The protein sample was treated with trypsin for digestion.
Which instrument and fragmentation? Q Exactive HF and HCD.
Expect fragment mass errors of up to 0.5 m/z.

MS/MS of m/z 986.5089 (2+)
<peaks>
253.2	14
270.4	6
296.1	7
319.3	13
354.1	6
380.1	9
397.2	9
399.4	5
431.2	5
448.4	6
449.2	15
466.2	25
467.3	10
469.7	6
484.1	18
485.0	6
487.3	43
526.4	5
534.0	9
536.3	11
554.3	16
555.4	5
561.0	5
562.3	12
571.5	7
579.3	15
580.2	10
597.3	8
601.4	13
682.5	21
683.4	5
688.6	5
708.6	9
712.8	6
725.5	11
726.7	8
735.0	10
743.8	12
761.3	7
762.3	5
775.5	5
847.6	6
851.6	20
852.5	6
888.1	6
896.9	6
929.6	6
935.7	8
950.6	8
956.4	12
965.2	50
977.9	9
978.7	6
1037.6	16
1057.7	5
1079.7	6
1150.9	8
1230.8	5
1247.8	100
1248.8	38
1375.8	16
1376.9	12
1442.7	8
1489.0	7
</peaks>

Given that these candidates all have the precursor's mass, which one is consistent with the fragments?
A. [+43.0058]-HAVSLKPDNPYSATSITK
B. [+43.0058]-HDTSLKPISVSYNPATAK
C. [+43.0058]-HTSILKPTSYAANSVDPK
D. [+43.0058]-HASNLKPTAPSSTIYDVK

B
Matched ions (b and y): 4 for A, 20 for B, 2 for C and 1 for D.

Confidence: 85%
Assignments: 296.1: b2 | 319.3: y3 | 397.2: b3 | 466.2: b4-H2O | 467.3: b4-H2O isotope | 484.1: b4 | 485.0: b4 isotope | 487.3: y5 | 579.3: b5-H2O | 597.3: b5 | 601.4: y6 | 688.6: y13++ | 708.6: b6-NH3 | 725.5: b6 | 851.6: y8 | 852.5: y8 isotope | 935.7: b8 | 950.6: y9 | 977.9: precursor-H2O++ | 1037.6: y10 | 1150.9: y11 | 1230.8: y12-NH3 | 1247.8: y12 | 1248.8: y12 isotope | 1375.8: y13 | 1376.9: y13 isotope | 1489.0: y14